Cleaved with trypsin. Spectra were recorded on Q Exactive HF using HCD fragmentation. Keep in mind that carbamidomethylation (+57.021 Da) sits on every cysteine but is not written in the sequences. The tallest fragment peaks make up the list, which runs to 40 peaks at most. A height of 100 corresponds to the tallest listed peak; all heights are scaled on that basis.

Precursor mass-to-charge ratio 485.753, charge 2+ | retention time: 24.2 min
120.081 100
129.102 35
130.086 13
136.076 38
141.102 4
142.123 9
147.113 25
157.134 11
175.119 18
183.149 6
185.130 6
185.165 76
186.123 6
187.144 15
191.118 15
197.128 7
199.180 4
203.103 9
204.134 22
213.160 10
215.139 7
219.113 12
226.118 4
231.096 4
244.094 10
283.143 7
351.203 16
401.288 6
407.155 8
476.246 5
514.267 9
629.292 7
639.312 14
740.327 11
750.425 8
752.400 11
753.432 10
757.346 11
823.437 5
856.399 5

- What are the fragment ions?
    175.119 y1
  476.246 y4
  639.312 y5
  752.400 y6
  823.437 y7
  219.113 b2
  191.118 a2
  120.081 F immonium
  136.076 Y immonium

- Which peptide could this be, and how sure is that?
  - FAIYETAR: 99%

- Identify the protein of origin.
  Solute carrier family 25 member 10 (SLC25A10, A0A8V1AJQ4), residues 136 to 143.

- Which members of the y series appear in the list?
  y1, y4, y5, y6 and y7.